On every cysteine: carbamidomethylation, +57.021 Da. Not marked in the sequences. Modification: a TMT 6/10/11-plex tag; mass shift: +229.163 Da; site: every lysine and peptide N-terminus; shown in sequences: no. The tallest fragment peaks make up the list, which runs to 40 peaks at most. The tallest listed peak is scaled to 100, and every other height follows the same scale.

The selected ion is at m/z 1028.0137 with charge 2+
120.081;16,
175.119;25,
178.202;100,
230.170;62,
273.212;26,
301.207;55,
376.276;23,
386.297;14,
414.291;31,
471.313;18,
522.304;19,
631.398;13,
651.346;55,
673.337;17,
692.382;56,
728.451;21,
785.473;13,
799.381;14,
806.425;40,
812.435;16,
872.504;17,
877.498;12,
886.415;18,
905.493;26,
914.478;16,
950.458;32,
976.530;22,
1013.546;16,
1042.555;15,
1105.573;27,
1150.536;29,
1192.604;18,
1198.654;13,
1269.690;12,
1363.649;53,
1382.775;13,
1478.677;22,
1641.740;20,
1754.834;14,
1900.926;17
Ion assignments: 175.119 (y1); 522.304 (y4); 651.346 (y5); 950.458 (y8); 1150.536 (y10); 1363.649 (y12); 1478.677 (y13); 1641.740 (y14); 1754.834 (y15); 301.207 (b1); 414.291 (b2); 692.382 (b4); 806.425 (b5); 905.493 (b6); 976.530 (b7); 1105.573 (b8); 1192.604 (b9); 273.212 (a1); 386.297 (a2); 877.498 (a6); 120.081 (immonium F); 230.170 (cleaved tag)
Assignment: ALYDNVAESPDELSFR
Confidence in the match: 99%
Modified residues: only the fixed ones; Calculated monoisotopic mass: 2054.0159 Da; Precursor error: -1.5 ppm; Matched intensity: 64%; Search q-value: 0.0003; Organism: Mus musculus; Measured neutral mass: 2054.013 Da; Residues whose order the peaks leave open: P10-D11, L13-F15

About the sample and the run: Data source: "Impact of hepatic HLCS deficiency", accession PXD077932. Biological source: Mus musculus. Sample conditions: run type: fraction series; material: liver; genotype: Hlcs floxed; time: 24 h fasted; tmt mix: eGFP-injected control and iCre-injected Hlcs liver knockout; fraction: 18. Protease used: trypsin. Recorded with HCD fragmentation (instrument: Orbitrap Fusion Lumos).